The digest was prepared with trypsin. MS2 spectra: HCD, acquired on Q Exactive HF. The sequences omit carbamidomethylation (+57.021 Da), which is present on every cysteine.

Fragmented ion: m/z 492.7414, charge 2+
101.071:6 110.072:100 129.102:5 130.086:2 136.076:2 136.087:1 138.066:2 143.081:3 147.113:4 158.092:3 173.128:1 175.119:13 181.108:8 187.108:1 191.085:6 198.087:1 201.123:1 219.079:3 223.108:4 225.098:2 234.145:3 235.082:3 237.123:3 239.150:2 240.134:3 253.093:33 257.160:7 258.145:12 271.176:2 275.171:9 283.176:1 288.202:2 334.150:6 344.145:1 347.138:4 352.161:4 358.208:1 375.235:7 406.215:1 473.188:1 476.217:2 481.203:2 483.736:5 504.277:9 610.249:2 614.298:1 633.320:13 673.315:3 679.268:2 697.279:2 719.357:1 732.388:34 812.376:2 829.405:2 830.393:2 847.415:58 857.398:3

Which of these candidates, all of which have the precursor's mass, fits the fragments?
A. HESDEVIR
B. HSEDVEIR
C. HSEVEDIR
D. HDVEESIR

Option D: HDVEESIR.

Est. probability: 99%
Annotation:
110.072 Imm-H
847.415 y7
732.388 y6
253.093 b2
633.320 y5
175.119 y1
504.277 y4
375.235 y3
334.150 b3-H2O
483.736 precursor-H2O(2+)
352.161 b3
158.092 y1-NH3
235.082 b2-H2O
679.268 b6-H2O
697.279 b6
830.393 y7-NH3
481.203 b4
610.249 b5
225.098 a2
288.202 y2
271.176 y2-NH3
829.405 y7-H2O
358.208 y3-NH3
173.128 internal SI-CO
201.123 internal SI
473.188 internal DVEE
344.145 internal DVE